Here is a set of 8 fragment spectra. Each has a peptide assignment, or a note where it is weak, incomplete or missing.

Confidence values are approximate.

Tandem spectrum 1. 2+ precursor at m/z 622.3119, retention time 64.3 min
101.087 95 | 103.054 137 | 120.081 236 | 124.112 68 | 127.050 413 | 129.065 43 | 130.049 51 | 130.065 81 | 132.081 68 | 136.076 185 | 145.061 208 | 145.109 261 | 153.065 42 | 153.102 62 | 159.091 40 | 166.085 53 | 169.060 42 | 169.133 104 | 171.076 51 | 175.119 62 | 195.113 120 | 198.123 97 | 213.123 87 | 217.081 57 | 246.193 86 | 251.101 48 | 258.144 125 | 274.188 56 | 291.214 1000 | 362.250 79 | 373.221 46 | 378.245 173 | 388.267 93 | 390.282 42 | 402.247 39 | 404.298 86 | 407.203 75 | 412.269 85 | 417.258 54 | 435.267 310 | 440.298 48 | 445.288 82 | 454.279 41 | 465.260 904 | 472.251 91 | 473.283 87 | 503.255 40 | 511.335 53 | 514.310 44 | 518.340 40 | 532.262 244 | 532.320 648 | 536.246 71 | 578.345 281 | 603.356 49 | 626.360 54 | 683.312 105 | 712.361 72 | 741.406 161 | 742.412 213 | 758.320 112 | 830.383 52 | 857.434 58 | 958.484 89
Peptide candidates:
- (itraq4)-VELED(-h2o)WNGR (confidence 0.20)
- (itraq4)-VELE(-h2o)DWNGR (confidence 0.15)
These differ only in where the modification sits.
Fragment ions under the best match: 145.109 (cleaved tag) | 159.091 (Imm-W) | 175.119 (y1) | 373.221 (b2) | 532.262 (y4) | 712.361 (b5) | 758.320 (y6)

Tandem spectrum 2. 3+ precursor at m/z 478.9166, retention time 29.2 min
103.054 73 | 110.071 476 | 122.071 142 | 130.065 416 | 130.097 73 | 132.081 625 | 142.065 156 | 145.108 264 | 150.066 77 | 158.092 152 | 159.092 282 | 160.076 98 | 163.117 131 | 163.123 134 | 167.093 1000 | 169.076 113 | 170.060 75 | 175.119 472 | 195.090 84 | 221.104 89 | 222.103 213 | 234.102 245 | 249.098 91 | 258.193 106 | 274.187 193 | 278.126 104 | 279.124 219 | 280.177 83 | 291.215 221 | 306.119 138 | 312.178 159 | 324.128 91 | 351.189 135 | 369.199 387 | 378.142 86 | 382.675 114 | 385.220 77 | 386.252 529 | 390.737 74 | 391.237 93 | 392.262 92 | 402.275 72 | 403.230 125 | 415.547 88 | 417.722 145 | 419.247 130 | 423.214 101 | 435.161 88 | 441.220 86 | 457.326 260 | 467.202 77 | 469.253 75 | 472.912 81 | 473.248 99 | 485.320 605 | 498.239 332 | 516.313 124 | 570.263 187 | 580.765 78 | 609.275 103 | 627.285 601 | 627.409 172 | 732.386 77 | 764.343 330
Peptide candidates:
- (itraq4)-IQVWHEEH(cam)R (confidence 0.65)
- (itraq4)-IQVWHEE(cam)HR (confidence 0.05)
These differ only in where the modification sits.
Fragment ions under the best match: 110.071 (Imm-H) | 145.108 (cleaved tag) | 158.092 (y1-NH3) | 159.092 (Imm-W) | 175.119 (y1) | 258.193 (b1) | 306.119 (internal-EH(cam)-H2O) | 324.128 (internal-EH(cam)) | 351.189 (y2-H2O) | 369.199 (y2) | 382.675 (y5 2+) | 386.252 (b2) | 423.214 (internal-VWH) | 457.326 (a3) | 467.202 (y6-NH3 2+) | 469.253 (b6 2+) | 472.912 (precursor-H2O 3+) | 473.248 (precursor-H2O 3+ isotope) | 485.320 (b3) | 498.239 (y3) | 580.765 (y8-NH3 2+) | 609.275 (y4-H2O) | 627.285 (y4) | 764.343 (y5)

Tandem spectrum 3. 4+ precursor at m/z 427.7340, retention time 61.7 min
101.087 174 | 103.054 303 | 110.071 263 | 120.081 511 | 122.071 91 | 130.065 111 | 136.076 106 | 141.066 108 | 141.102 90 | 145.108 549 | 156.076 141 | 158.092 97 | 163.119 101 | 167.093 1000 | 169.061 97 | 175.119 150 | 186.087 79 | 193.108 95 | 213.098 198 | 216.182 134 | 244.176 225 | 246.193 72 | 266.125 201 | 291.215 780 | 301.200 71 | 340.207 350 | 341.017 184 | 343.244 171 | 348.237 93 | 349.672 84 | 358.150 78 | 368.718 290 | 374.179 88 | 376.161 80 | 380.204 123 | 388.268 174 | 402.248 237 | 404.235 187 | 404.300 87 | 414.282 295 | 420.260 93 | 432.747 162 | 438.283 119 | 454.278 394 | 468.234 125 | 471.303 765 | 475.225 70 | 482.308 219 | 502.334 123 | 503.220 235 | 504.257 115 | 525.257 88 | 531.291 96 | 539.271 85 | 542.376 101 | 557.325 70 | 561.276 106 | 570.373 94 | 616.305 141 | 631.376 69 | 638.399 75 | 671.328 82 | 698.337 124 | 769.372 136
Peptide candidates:
- (itraq4)-VVAGVANALAHK(glut)YH (confidence 0.85)
Error: -9.2 ppm
Backbone bonds with an ion: 9 of 13
Fragment ions: 110.071 (Imm-H) | 136.076 (Imm-Y) | 145.108 (cleaved tag) | 156.076 (y1) | 216.182 (a1) | 244.176 (b1) | 343.244 (b2) | 349.672 (y4 2+) | 414.282 (b3) | 471.303 (b4) | 542.376 (a5) | 561.276 (y3) | 570.373 (b5) | 698.337 (y4) | 769.372 (y5)

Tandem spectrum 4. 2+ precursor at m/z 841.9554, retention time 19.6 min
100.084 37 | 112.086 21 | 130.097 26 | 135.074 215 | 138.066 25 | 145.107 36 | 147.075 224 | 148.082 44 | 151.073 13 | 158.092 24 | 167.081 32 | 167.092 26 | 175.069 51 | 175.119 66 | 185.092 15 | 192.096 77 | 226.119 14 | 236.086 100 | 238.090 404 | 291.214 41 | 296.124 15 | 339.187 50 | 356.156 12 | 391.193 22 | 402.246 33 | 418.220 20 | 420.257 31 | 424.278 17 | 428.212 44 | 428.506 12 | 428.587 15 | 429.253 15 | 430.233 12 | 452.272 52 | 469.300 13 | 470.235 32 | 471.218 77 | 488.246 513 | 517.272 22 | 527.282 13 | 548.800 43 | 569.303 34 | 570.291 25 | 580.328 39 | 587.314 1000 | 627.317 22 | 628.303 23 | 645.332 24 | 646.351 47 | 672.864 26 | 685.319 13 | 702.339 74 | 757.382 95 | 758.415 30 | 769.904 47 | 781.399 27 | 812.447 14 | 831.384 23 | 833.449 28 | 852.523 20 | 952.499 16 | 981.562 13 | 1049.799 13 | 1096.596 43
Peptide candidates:
- (itraq4)-H(cam)IQK(itraq4)EDVPSER (confidence 0.90)
Error: -1.7 ppm
Backbone bonds with an ion: 9 of 10
Protein: Alpha-S1-casein (CSN1S1, P02662)
Fragment ions: 112.086 (Imm-R-NH3) | 158.092 (y1-NH3) | 167.081 (internal-PS-H2O) | 175.119 (y1) | 185.092 (internal-PS) | 339.187 (b1) | 391.193 (y3) | 402.246 (internal-K(itraq4)E) | 424.278 (a2) | 452.272 (b2) | 470.235 (y4-H2O) | 471.218 (y4-NH3) | 488.246 (y4) | 517.272 (internal-K(itraq4)ED) | 548.800 (b6 2+) | 569.303 (y5-H2O) | 570.291 (y5-NH3) | 580.328 (b3) | 587.314 (y5) | 645.332 (internal-QK(itraq4)ED) | 672.864 (y10 2+) | 685.319 (y6-NH3) | 702.339 (y6) | 831.384 (y7) | 833.449 (precursor-NH3 2+) | 852.523 (b4) | 981.562 (b5) | 1096.596 (b6)

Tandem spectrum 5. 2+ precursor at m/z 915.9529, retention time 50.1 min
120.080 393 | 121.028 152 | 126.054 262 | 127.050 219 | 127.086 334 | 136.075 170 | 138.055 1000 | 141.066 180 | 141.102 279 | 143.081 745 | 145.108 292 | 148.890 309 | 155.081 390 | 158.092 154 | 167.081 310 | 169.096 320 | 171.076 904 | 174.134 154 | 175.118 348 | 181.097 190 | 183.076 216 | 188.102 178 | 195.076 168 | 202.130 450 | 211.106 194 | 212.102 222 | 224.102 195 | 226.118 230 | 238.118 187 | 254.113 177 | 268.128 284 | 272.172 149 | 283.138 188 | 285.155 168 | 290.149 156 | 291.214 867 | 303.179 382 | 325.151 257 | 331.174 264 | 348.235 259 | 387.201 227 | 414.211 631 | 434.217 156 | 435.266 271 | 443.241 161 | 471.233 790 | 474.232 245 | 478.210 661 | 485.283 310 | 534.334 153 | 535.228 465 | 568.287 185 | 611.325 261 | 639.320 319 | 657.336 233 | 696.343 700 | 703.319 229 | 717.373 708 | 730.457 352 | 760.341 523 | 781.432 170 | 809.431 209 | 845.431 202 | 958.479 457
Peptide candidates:
- (itraq4)-GEM(ox)GPAGIP(ox)GAP(ox)GLMGAR (confidence 0.75)
Fragment ions: 145.108 (cleaved tag) | 158.092 (y1-NH3) | 174.134 (a1) | 175.118 (y1) | 202.130 (b1) | 226.118 (internal-GPA) | 283.138 (internal-GPAG) | 303.179 (y3) | 331.174 (b2) | 414.211 (b3-CH4SO) | 434.217 (y4) | 471.233 (y10-NH3 2+) | 478.210 (b3) | 535.228 (b4) | 568.287 (b5-CH4SO) | 639.320 (b6-CH4SO) | 696.343 (b7-CH4SO) | 703.319 (b6) | 717.373 (y7) | 760.341 (b7) | 809.431 (b8-CH4SO) | 845.431 (y9) | 958.479 (y10)

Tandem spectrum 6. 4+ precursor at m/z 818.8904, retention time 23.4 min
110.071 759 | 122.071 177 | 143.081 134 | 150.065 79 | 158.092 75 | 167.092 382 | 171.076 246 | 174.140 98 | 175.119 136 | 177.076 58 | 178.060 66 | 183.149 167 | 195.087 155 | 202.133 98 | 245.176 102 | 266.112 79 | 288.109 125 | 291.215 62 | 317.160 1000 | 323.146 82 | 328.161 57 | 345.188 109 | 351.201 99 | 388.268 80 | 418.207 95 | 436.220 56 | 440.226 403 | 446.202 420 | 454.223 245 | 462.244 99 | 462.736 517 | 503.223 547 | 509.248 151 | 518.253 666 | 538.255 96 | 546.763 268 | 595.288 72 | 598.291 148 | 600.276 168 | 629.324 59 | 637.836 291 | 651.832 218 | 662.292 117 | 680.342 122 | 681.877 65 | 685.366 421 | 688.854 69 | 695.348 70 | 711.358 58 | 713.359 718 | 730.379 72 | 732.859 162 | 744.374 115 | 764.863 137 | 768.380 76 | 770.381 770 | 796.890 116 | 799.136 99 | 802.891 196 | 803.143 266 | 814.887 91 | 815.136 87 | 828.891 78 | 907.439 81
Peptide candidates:
- (itraq4)-GDEGPIGHQGPIGQEGAP(ox)GRP(ox)GSP(ox)GLP(ox)GM(ox)P(ox)GR (confidence 0.65)
Fragment ions: 110.071 (Imm-H) | 143.081 (internal-P(ox)G-CO) | 158.092 (y1-NH3) | 167.092 (internal-GH-CO) | 171.076 (internal-P(ox)G) | 175.119 (y1) | 195.087 (internal-GH) | 202.133 (b1) | 317.160 (b2) | 323.146 (internal-GHQ) | 328.161 (y3-NH3) | 345.188 (y3) | 418.207 (a3) | 440.226 (internal-P(ox)GRP(ox)) | 446.202 (b3) | 454.223 (b8 2+) | 503.223 (b4) | 509.248 (b9-H2O 2+) | 518.253 (b9 2+) | 538.255 (b10-NH3 2+) | 546.763 (b10 2+) | 595.288 (b11 2+) | 598.291 (y6-CH4SO) | 600.276 (b5) | 651.832 (b12 2+) | 662.292 (y6) | 680.342 (b13 2+) | 685.366 (a6) | 695.348 (b6-H2O) | 713.359 (b6) | 732.859 (y15-CH4SO 2+) | 744.374 (b14 2+) | 764.863 (y15 2+) | 770.381 (b7) | 796.890 (y17-CH4SO 2+) | 802.891 (precursor-CH4SO 4+) | 803.143 (precursor-CH4SO 4+ isotope) | 828.891 (y17 2+) | 907.439 (b8)

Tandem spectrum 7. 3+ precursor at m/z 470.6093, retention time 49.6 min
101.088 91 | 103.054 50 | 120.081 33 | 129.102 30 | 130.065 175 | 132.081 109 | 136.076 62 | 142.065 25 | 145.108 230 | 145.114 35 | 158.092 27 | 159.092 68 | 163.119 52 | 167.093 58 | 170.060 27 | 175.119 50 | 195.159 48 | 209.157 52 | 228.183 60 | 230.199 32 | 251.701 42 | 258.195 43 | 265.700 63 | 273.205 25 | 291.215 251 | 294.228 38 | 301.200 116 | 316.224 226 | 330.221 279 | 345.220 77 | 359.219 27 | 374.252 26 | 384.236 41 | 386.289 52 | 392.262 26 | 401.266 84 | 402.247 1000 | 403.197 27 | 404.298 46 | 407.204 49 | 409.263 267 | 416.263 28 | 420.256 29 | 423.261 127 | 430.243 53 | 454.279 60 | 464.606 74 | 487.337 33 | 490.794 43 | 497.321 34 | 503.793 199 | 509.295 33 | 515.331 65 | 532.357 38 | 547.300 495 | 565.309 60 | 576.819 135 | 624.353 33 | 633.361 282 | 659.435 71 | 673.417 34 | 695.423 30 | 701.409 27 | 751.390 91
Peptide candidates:
- (itraq4)-IK(itraq4)EWYE(-h2o)K(itraq4) (confidence 0.90)
Error: -1.4 ppm
Backbone bonds with an ion: 6 of 6
Protein: Keratin, type I cytoskeletal 10 (KRT10, P13645)
Fragment ions: 136.076 (Imm-Y) | 145.108 (cleaved tag) | 159.092 (Imm-W) | 230.199 (a1) | 258.195 (b1) | 265.700 (b2 2+) | 273.205 (y1-H2O) | 291.215 (y1) | 330.221 (b3 2+) | 384.236 (y2-H2O) | 402.247 (y2) | 423.261 (b4 2+) | 464.606 (precursor-H2O 3+) | 547.300 (y3-H2O) | 565.309 (y3) | 576.819 (y6 2+) | 659.435 (b3) | 751.390 (y4)

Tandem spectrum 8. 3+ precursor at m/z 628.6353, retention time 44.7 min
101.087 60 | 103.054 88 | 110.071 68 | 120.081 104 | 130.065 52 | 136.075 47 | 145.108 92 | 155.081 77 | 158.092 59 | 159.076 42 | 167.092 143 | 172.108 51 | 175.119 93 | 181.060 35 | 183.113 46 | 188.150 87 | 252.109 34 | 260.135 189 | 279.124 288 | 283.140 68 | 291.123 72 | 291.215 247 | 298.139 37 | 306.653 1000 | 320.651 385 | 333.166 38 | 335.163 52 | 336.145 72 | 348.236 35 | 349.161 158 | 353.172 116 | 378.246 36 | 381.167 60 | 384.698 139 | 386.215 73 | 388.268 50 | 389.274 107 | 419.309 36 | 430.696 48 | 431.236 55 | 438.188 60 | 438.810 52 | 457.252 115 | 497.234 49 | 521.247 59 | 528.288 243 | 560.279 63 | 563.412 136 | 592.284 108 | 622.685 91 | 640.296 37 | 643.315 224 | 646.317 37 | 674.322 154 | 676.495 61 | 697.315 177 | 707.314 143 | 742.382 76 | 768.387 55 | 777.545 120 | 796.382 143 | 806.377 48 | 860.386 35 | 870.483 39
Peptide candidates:
- (itraq4)-DWH(cam)GVPGQVDAAM(ox)AGR (confidence 0.75)
Fragment ions: 110.071 (Imm-H) | 145.108 (cleaved tag) | 158.092 (y1-NH3) | 175.119 (y1) | 260.135 (b1) | 283.140 (internal-PGQ) | 320.651 (b3 2+) | 349.161 (b4 2+) | 386.215 (y4-CH4SO) | 438.188 (internal-WH(cam)G) | 457.252 (y5-CH4SO) | 497.234 (internal-PGQVD) | 521.247 (y5) | 528.288 (y6-CH4SO) | 592.284 (y6) | 640.296 (b3) | 643.315 (y7-CH4SO) | 697.315 (b4) | 707.314 (y7) | 742.382 (y8-CH4SO) | 768.387 (a5) | 796.382 (b5) | 806.377 (y8)

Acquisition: The sample derives from Homo sapiens. Conditions of this sample: material: brain vessel tissue; groups in itraq mix: control and three intracranial aneurysm subgroups (pooled). The proteins underwent trypsin digestion. Spectra were recorded on LTQ Orbitrap using HCD fragmentation.